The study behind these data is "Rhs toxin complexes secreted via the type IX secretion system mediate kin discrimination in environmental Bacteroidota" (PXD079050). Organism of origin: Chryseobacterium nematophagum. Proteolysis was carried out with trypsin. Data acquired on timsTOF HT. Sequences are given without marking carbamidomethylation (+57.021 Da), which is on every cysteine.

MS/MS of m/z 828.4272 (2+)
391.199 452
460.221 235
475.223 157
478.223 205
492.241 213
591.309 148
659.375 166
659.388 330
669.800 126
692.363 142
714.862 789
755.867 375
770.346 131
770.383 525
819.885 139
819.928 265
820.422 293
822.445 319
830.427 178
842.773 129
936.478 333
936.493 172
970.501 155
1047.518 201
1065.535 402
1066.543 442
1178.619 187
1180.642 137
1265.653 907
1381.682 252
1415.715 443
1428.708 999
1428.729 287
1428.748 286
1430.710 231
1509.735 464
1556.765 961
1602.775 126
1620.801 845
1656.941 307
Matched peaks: 659.39 -> y5, 822.45 -> y6, 936.49 -> y7, 1065.54 -> y8, 1178.62 -> y9, 1265.65 -> y10, 1428.71 -> y11, 714.86 -> y11++, 1556.77 -> y12, 391.20 -> b3, 591.31 -> b5, 1381.68 -> b11, 1509.74 -> b12, 1047.52 -> y8-H2O, 770.38 -> y12-NH3++, 460.22 -> b4-H2O, 1066.54 -> y8 isotope
What it could be:
  VQYSIENYRVEQK | 0.99
Chemical formula: C73H114N20O24
Monoisotopic mass: 1654.8315 Da
Error: +5.0 ppm
Explained intensity: 58%
Bond coverage: 10 of 12
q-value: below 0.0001
Order not fixed by the main ion series: R9-E11